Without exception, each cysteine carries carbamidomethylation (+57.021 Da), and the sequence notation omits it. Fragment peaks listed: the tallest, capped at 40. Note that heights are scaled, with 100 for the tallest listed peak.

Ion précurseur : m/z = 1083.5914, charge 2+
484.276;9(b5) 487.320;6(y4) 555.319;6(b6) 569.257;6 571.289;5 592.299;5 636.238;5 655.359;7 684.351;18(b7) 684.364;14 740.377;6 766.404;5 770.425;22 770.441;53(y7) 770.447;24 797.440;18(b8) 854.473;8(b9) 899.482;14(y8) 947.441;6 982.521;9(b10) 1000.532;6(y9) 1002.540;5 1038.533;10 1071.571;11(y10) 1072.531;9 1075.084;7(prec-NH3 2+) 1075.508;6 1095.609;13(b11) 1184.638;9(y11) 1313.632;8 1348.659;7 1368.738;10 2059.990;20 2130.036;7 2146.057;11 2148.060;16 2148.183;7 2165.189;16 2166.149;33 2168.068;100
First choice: IADALAELGQLATQ[+0.9840]PDANIIK, 0.99
Molecular formula: C95H160N24O33 | Error: +4.7 ppm | Explained intensity: 33% | Backbone bonds with an ion: 11 of 20 | Taxon: Chryseobacterium nematophagum | Observed mass: 2165.168 Da

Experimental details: Organism of origin: Chryseobacterium nematophagum. The protein sample was treated with trypsin for digestion. Instrument = timsTOF HT.